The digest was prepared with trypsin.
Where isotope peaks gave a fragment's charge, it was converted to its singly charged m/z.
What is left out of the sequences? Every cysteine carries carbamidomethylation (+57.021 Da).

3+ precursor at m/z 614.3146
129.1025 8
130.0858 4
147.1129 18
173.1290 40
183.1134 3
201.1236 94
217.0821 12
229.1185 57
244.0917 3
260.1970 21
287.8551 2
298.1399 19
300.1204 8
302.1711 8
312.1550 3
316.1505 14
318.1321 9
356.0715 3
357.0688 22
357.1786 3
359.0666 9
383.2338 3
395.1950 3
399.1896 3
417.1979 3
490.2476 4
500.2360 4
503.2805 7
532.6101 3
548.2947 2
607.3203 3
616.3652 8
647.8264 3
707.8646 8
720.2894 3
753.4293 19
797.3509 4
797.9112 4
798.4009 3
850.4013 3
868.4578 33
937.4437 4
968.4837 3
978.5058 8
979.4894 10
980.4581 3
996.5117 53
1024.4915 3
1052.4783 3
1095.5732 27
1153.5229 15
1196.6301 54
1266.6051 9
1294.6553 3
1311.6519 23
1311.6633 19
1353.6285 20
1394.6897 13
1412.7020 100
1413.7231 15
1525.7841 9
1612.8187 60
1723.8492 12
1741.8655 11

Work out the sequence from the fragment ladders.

Precursor neutral mass is 1839.922 Da (m/z 614.3146, charge state 3+).

y ladder from the C-terminus, baseline water + proton = 19.018:
y1 147.1129: +128.0951 = K
y2 260.1970: +113.0841 = L/I
y4 503.2805: +243.0835 = a gap that could be D + Q, or E + N, or G + W
y5 616.3652: +113.0847 = L/I
y6 753.4293: +137.0641 = H
y7 868.4578: +115.0285 = D
y8 996.5117: +128.0539 = Q
y9 1095.5732: +99.0615 = V
y10 1196.6301: +101.0569 = T
y11 1311.6519: +115.0218 = D
y12 1412.7020: +101.0501 = T
y13 1525.7841: +113.0821 = L/I
y14 1612.8187: +87.0346 = S
y15 1741.8655: +129.0468 = E
Delta (MH+ - last y): 99.06 = V

b ladder, starting at 1.007 for a proton, read from the N-terminus:
b2 229.1185: +228.1112 = a gap that could be D + L/I, or E + V, or M + P
b3 316.1505: +87.0320 = S

That gives VESLTDTVQDHL[gap 243.0835]LK; these steps do not settle the rest. Leu and Ile weigh the same, so both are written L.

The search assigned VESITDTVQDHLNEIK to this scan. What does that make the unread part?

Gap 243.0835 -> NE (243.086)
Whole peptide: calculated 1839.921 Da, measured 1839.922.

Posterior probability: 99%
Explained peaks: 1412.7020 is y12 | 201.1236 is a2 | 1612.8187 is y14 | 229.1185 is b2 | 1196.6301 is y10 | 996.5117 is y8 | 868.4578 is y7 | 1095.5732 is y9 | 1311.6519 is y11 | 260.1970 is y2 | 753.4293 is y6 | 298.1399 is b3-H2O | 147.1129 is y1 | 316.1505 is b3 | 1394.6897 is y12-H2O | 1723.8492 is y15-H2O | 217.0821 is int. ES | 1741.8655 is y15 | 979.4894 is y8-NH3 | 318.1321 is int. TDT | 1525.7841 is y13 | 300.1204 is int. TDT-H2O | 978.5058 is y8-H2O | 616.3652 is y5 | 302.1711 is int. SIT | 129.1025 is y1-H2O | 503.2805 is y4 | 490.2476 is y8-NH3++ | 797.9112 is y14-H2O++ | 130.0858 is y1-NH3 | 417.1979 is int. SITD | 357.1786 is int. LNE | 798.4009 is y14-NH3++ | 244.0917 is int. QD | 548.2947 is y9++